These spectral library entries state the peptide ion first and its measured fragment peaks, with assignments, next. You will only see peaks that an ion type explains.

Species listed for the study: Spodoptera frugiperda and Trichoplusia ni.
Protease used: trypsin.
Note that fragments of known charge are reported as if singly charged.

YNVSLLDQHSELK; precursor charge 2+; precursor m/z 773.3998
129.1022: 33 "y1-H2O+"
136.0759: 492 "Y immonium"
147.1131: 40 "y1+"
187.1087: 45 "int. VS"
201.1247: 53 "int. SL"
250.1182: 90 "a2+"
261.0883: 113 "b2-NH3+"
278.1142: 885 "b2+"
447.1889: 65 "b4-NH3+"
613.3324: 94 "y5+"
741.3876: 96 "y6+"
856.4192: 410 "y7+"
969.5020: 485 "y8+"
1082.5864: 275 "y9+"
1169.6129: 999 "y10+"
1268.6855: 280 "y11+"
Assignment confidence: near certain, 99%

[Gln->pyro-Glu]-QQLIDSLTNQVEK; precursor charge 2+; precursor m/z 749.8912
129.1020: 27 "y1-H2O+"
130.0856: 23 "y1-NH3+"
147.1123: 69 "y1+"
199.1807: 81 "int. LI-CO"
212.1032: 46 "a2+"
227.1752: 22 "int. LI"
229.1171: 20 "int. ID"
240.0979: 345 "b2+"
243.1069: 41 "int. NQ"
258.1444: 64 "y2-H2O+"
276.1544: 77 "y2+"
325.1874: 240 "a3+"
344.1561: 47 "int. TNQ"
353.1820: 769 "b3+"
375.2233: 68 "y3+"
438.2719: 92 "a4+"
443.2231: 23 "int. TNQV"
466.2659: 99 "b4+"
503.2816: 53 "y4+"
581.2908: 23 "b5+"
617.3258: 163 "y5+"
668.3286: 22 "b6+"
718.3724: 373 "y6+"
831.4604: 133 "y7+"
918.4904: 380 "y8+"
1015.5132: 92 "y9-H2O+"
1016.4921: 94 "y9-NH3+"
1033.5164: 999 "y9+"
Assignment confidence: near certain, 99%

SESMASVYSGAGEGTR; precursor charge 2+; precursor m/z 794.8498
217.0801: 97 "b2+"
219.0795: 103 "int. SM"
304.1163: 201 "b3+"
647.3035: 137 "y7+"
734.3459: 430 "y8+"
897.4050: 999 "y9+"
996.4615: 164 "y10+"
1083.5116: 626 "y11+"
1154.5448: 243 "y12+"
Assignment confidence: near certain, 99%